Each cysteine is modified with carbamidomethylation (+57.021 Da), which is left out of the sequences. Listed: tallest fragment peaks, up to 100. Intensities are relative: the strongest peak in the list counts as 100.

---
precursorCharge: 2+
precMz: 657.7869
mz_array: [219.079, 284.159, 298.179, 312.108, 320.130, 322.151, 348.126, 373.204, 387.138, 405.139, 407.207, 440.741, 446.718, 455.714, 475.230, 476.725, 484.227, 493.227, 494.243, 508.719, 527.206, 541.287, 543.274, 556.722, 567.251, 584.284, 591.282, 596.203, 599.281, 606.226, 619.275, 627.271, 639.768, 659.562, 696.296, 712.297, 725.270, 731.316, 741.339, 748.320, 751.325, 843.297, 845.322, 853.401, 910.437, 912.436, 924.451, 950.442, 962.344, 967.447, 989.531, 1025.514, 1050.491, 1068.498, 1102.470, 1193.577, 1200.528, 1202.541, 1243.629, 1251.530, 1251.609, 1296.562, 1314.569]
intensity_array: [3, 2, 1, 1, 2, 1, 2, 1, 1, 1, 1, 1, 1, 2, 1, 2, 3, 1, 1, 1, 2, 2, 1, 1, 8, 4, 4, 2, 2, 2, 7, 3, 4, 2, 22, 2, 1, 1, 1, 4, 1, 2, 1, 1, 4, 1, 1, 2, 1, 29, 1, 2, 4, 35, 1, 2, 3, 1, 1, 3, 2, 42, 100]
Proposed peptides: {"DMTGK(hib)EDNYR": "highly likely"}
Modifications: hydroxyisobutyrylation on K5
Formula: C53H83N15O22S
Error: +2.6 ppm
Bonds covered: 5 of 9
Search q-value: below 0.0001
Protein's organism: Mus musculus
Labelled peaks: 219.079 [a2], 320.130 [a3], 348.126 [b3], 387.138 [b4-H2O], 405.139 [b4], 446.718 [y6-H2O 2+], 455.714 [y6 2+], 475.230 [y7-H2O 2+], 484.227 [y7 2+], 567.251 [y4], 591.282 [a5], 619.275 [b5], 696.296 [y5], 748.320 [b6], 845.322 [b7-H2O], 910.437 [y6], 967.447 [y7], 1050.491 [y8-H2O], 1068.498 [y8], 1314.569 [prec]

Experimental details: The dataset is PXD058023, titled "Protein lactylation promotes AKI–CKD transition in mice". Sampled organism(s): Mus musculus. Experimental condition: material: kidney. The digestion used trypsin. For these measurements the instrument was timsTOF Pro. The software merged each recognised isotope cluster into one peak at charge 1.